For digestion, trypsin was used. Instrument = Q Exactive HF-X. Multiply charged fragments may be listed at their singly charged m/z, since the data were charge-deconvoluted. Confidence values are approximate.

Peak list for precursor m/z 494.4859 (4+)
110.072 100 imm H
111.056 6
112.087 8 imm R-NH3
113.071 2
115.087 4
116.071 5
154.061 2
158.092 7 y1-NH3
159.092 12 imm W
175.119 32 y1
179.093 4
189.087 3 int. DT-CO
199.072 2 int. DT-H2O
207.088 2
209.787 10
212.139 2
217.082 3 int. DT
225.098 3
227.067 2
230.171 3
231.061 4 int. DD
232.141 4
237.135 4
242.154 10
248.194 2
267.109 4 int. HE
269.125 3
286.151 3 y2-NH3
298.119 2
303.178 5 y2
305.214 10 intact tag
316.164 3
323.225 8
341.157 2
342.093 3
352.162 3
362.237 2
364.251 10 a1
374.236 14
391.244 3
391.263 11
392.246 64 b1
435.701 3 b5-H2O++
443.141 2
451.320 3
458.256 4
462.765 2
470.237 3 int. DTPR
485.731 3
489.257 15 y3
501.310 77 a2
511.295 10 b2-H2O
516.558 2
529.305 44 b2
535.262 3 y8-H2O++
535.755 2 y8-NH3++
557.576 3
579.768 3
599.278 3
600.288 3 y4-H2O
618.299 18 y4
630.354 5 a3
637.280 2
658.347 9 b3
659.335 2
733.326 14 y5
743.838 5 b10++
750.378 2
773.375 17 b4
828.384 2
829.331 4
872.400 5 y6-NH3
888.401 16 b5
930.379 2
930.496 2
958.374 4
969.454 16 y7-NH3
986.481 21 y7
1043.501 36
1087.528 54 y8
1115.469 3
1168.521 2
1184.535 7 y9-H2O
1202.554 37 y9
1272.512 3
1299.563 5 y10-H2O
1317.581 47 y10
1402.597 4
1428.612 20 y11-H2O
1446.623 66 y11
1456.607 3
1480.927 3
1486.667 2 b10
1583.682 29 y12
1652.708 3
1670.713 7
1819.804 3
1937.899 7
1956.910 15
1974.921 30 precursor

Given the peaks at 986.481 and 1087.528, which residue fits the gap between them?
Subtraction gives 101.047, which matches the residue mass of threonine (T) (101.048).

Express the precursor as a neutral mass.
The m/z less the proton mass (1.00728), all multiplied by 4, is 1973.914 Da.

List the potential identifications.
(tmtpro)-SHEDDTPRDEWQR
Probability: 0.99

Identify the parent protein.
poly(ADP-ribose) glycohydrolase (PARG, A0A9F2R6K2), residues 208 to 220.

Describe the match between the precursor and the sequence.
Referenced to the computed m/z of 494.4861, the error is -0.4 ppm.

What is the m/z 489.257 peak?
The ion at m/z 489.257 is y3, corresponding to the last 3 residues (WQR), charge 1+.

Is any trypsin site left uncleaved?
Count: 1. Location: after R8.